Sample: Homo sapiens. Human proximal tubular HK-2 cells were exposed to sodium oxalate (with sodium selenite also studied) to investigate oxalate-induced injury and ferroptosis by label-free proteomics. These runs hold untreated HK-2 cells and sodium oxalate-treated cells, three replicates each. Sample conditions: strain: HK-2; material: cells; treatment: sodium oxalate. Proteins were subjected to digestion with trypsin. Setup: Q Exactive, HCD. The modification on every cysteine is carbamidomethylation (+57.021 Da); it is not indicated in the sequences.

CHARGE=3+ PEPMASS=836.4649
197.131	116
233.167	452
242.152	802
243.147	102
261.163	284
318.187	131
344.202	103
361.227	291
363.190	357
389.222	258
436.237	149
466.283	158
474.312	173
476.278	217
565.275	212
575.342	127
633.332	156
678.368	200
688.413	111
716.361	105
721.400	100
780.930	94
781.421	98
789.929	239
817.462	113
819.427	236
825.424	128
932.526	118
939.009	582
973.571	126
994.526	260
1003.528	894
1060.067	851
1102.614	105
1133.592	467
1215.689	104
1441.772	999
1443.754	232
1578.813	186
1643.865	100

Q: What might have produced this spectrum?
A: AGLFLEGQIHPELEGVEIVISEK (0.99)

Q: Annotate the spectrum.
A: 233.167 (int LF-CO); 242.152 (b(3)); 261.163 (int LF); 361.227 (a(4)); 363.190 (y(3)); 389.222 (b(4)); 476.278 (y(4)); 575.342 (y(5)); 688.413 (y(6)); 721.400 (y(13)(2+)); 780.930 (y(14)-H2O(2+)); 781.421 (y(14)-NH3(2+)); 789.929 (y(14)(2+)); 817.462 (y(7)); 939.009 (y(17)(2+)); 973.571 (y(9)); 994.526 (y(18)-H2O(2+)); 1003.528 (y(18)(2+)); 1060.067 (y(19)(2+)); 1102.614 (y(10)); 1133.592 (y(20)(2+)); 1215.689 (y(11)); 1441.772 (y(13)); 1578.813 (y(14))

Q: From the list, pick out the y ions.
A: y3, y4, y5, y6, y7, y9, y10, y11, y13, y14, y17, y18, y19 and y20.

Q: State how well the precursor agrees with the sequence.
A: The calculated m/z is 836.4512, so the error is +16.3 ppm.

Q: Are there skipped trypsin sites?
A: No.